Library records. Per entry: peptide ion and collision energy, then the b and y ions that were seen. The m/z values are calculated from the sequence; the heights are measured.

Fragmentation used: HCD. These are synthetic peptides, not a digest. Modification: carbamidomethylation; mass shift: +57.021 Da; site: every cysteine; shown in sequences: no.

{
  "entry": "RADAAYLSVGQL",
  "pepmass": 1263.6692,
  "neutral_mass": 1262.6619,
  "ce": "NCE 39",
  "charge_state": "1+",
  "data": [[228.1455,139,"b2"],[260.1605,20,"y2"],[343.1725,999,"b3"],[414.2096,135,"b4"],[485.2467,80,"b5"],[648.3100,102,"b6"],[761.3940,47,"b7"],[848.4261,62,"b8"],[1004.5160,84,"b10"],[1132.5746,37,"b11"]]
}

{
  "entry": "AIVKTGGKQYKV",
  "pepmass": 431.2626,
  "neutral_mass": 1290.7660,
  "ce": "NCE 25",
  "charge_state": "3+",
  "data": [[118.0863,87,"y1"],[185.1284,293,"b2"],[246.1812,42,"y2"],[269.1552,15,"y4++"],[284.1969,25,"b3"],[333.2027,10,"y5++"],[361.7134,5,"y6++"],[378.2423,2,"b8++"],[390.2242,11,"y7++"],[409.2445,35,"y3"],[440.7480,76,"y8++"],[442.2716,13,"b9++"],[504.7955,310,"y9++"],[513.3395,6,"b5"],[523.8033,14,"b10++"],[537.3031,37,"y4"],[554.3297,999,"y10++"],[570.3610,3,"b6"],[587.8508,88,"b11++"],[610.8717,81,"y11++"],[627.3824,4,"b7"],[665.3981,2,"y5"],[722.4196,5,"y6"],[755.4774,13,"b8"],[779.4410,22,"y7"],[880.4887,96,"y8"],[883.5359,4,"b9"],[1008.5837,6,"y9"],[1046.5994,6,"b10"]]
}

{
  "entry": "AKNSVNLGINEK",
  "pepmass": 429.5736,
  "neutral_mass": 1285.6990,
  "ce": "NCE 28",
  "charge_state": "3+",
  "data": [[147.1128,127,"y1"],[200.1394,126,"b2"],[252.1448,27,"y4++"],[276.1554,80,"y2"],[307.6665,43,"b6++"],[337.1976,61,"y6++"],[390.1983,340,"y3"],[401.2143,85,"b4"],[500.2827,65,"b5"],[503.2824,271,"y4"],[560.3038,999,"y5"],[608.3383,59,"y11++"],[614.3256,240,"b6"],[673.3879,253,"y6"],[787.4308,191,"y7"]]
}

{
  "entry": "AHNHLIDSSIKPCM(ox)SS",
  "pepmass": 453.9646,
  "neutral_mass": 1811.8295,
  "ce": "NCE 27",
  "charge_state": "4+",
  "data": [[106.0499,335,"y1"],[193.0819,227,"y2"],[209.1033,326,"b2"],[230.6062,168,"b4++"],[287.1483,710,"b5++"],[343.6903,442,"b6++"],[401.2037,999,"b7++"],[444.7198,502,"b8++"],[460.2051,832,"b4"],[488.2358,299,"b9++"],[491.9138,535,"b13+++"],[573.2892,610,"b5"],[597.2007,224,"y5"],[686.3733,186,"b6"],[801.4002,273,"b7"],[871.4034,209,"y15++"],[975.4643,267,"b9"]]
}

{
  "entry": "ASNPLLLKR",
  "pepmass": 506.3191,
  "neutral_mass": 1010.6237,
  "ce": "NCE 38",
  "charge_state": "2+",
  "data": [[159.0764,78,"b2"],[175.1190,289,"y1"],[265.1947,12,"y4++"],[273.1194,25,"b3"],[303.2139,63,"y2"],[321.7367,29,"y5++"],[370.1721,20,"b4"],[370.2631,307,"y6++"],[416.2980,197,"y3"],[427.2845,20,"y7++"],[470.8005,14,"y8++"],[529.3820,516,"y4"],[642.4661,290,"y5"],[739.5189,999,"y6"],[837.5193,29,"b8"],[853.5618,103,"y7"],[940.5938,22,"y8"]]
}

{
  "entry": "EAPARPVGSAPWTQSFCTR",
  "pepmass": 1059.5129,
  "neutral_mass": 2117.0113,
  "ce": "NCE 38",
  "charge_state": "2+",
  "data": [[175.1190,963,"y1"],[201.0870,108,"b2"],[276.1666,305,"y2"],[298.1397,98,"b3"],[436.1973,143,"y3"],[525.2780,736,"b5"],[583.2657,298,"y4"],[670.2977,112,"y5"],[899.4040,155,"y7"],[936.4897,458,"b10"],[959.4730,159,"y17++"],[994.9916,999,"y18++"],[1182.5360,742,"y9"],[1253.5731,99,"y10"],[1397.6267,162,"y12"],[1593.7478,587,"y14"]]
}

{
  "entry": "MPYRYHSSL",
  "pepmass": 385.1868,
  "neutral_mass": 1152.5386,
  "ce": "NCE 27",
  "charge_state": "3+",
  "data": [[110.0706,68,"immonium H"],[132.1019,196,"y1"],[219.1339,191,"y2"],[306.1660,46,"y3"],[424.6972,59,"b6++"],[443.2249,42,"y4"],[463.2299,71,"y7++"],[468.2133,52,"b7++"],[511.7563,999,"y8++"],[762.3893,89,"y6"],[925.4526,191,"y7"]]
}

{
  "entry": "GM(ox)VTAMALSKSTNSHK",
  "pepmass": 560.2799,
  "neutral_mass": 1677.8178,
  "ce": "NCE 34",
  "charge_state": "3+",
  "data": [[147.1128,797,"y1"],[205.0641,999,"b2"],[284.1717,220,"y2"],[304.1326,259,"b3"],[401.2143,108,"y7++"],[444.7303,159,"y8++"],[485.2467,168,"y4"],[501.2724,221,"y9++"],[536.7909,353,"y10++"],[586.2944,271,"y5"],[602.3112,206,"y11++"],[637.8297,389,"y12++"],[673.3264,821,"y6"],[688.3536,887,"y13++"],[737.8878,805,"y14++"],[766.8634,100,"b15++"],[791.3790,88,"b8"],[801.4213,389,"y7"],[888.4534,901,"y8"],[1001.5374,444,"y9"],[1072.5746,436,"y10"]]
}

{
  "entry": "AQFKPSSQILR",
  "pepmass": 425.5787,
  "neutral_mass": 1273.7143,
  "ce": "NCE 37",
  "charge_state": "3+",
  "data": [[175.1190,213,"y1"],[200.1030,123,"b2"],[288.2030,152,"y2"],[347.1714,13,"b3"],[400.7349,66,"y7++"],[401.2871,179,"y3"],[464.7823,27,"y8++"],[529.3456,74,"y4"],[616.3777,112,"y5"],[703.4097,215,"y6"],[800.4625,999,"y7"],[928.5574,25,"y8"]]
}

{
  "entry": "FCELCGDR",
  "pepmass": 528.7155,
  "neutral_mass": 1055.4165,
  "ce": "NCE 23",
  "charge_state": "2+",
  "data": [[175.1190,39,"y1"],[290.1459,11,"y2"],[308.1064,497,"b2"],[347.1674,123,"y3"],[375.1660,4,"y6++"],[437.1489,219,"b3"],[455.1813,352,"y7++"],[507.1980,303,"y4"],[550.2330,83,"b4"],[620.2820,343,"y5"],[710.2637,28,"b5"],[749.3246,999,"y6"],[767.2851,3,"b6"],[882.3121,16,"b7"],[909.3553,196,"y7"]]
}